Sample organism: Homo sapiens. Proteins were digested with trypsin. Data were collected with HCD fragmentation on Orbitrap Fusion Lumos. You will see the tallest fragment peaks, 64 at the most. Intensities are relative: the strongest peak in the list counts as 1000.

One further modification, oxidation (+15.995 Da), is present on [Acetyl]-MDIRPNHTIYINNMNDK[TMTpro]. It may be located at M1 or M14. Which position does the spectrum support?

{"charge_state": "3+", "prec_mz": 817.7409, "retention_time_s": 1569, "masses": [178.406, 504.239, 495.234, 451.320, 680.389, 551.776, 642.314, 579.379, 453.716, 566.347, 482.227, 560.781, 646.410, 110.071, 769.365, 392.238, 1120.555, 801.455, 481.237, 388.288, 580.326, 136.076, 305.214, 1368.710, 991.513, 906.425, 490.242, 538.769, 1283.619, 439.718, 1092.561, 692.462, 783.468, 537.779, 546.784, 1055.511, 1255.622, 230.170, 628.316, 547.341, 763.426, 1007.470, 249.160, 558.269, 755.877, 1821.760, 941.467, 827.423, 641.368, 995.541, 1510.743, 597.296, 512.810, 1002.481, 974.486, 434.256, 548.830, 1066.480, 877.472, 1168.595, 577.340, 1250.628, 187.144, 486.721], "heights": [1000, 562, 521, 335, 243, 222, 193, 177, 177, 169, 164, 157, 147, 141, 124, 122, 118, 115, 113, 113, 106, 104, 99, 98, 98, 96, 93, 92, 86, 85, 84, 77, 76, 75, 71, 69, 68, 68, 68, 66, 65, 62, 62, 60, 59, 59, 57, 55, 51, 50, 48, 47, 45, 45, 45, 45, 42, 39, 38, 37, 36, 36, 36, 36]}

Modified at M14: [Acetyl]-MDIRPNHTIYINNM[Oxidation]NDK[TMTpro]. M14 fits b7(2+) at 453.716, b8(2+) at 504.239 and b10(2+) at 642.314; the alternative, M1, fails to.

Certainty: very strong
Marked peaks: imm H at 110.071 | imm Y at 136.076 | whole tag at 305.214 | y1 at 451.320 | b7(2+) at 453.716 | b8-18(2+) at 495.234 | b8(2+) at 504.239 | b9-18(2+) at 551.776 | b4 at 558.269 | b9(2+) at 560.781 | y2 at 566.347 | b10(2+) at 642.314 | y3 at 680.389 | b12(2+) at 755.877 | y4-64 at 763.426 | b6 at 769.365 | y4 at 827.423 | y5-64 at 877.472 | b7 at 906.425 | y5 at 941.467 | y6-64 at 991.513 | b8 at 1007.470 | y6 at 1055.511 | a9 at 1092.561 | b9 at 1120.555 | y7 at 1168.595 | a10 at 1255.622 | b10 at 1283.619 | b12 at 1510.743